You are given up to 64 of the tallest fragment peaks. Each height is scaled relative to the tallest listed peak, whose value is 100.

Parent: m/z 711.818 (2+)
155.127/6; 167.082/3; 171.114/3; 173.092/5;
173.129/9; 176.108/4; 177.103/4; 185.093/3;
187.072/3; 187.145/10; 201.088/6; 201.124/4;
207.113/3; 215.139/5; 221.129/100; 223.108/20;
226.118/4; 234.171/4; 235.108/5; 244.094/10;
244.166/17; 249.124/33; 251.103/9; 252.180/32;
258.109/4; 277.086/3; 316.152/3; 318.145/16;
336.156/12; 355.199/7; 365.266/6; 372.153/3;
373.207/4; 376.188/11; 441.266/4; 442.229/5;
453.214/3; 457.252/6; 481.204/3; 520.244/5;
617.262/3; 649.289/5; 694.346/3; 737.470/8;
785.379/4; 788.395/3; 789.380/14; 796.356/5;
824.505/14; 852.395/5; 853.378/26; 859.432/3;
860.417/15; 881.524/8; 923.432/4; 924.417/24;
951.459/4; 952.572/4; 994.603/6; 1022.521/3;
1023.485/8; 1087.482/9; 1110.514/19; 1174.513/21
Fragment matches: 244.166 y(2) +PK | 373.207 y(3) +Q[Deamidated] | 520.244 y(4) +M[Oxidation] | 649.289 y(5) +E | 796.356 y(6) +F | 853.378 y(7) +G | 924.417 y(8) +A | 1087.482 y(9) +Y | 1174.513 y(10) +S | 249.124 b(2) +TF | 336.156 b(3) +S | 355.199 y(3)-H2O | 789.380 y(7)-CH4SO | 860.417 y(8)-CH4SO | 1023.485 y(9)-CH4SO | 1110.514 y(10)-CH4SO | 318.145 b(3)-H2O | 481.204 b(4)-H2O | 221.129 a(2) | 207.113 int(FS-CO) | 223.108 int(SY-CO) | 235.108 int(FS) | 251.103 int(SY) | 277.086 int(EM[Oxidation])
Peptide matches:
1. TFSYAGFEM[Oxidation]Q[Deamidated]PK (confident)
Modifications: oxidation on M9 and deamidation on Q10
Backbone bonds with an ion: 9 of 11
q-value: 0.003
From protein: T-complex protein 1 subunit eta (CCT7, Q99832)
Location: 219-230
Species: Homo sapiens
Neutral mass: 1421.621 Da
Order taken from the database: T1-F2, P11-K12

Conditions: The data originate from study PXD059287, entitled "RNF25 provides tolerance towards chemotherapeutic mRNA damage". Derived from Homo sapiens. SILAC HAP1 lysates (RIPA, 500 mM NaCl, sonication) pooled 1:1:1, acetone precipitated, trypsin digested; diGly antibody or TiO2 enrichment, SCX fractionation, StageTips; nanoLC C18 55 cm, DDA top15 HCD on Orbitrap. Sample details: strain: HAP1; material: cells; dose: 5 µM; time: 4 hours; extract: diGly (ubiquitin remnant) peptide enrichment. The peptides come from proteins digested with trypsin. The fragmentation method was HCD, and the measurements were made on Q Exactive Plus.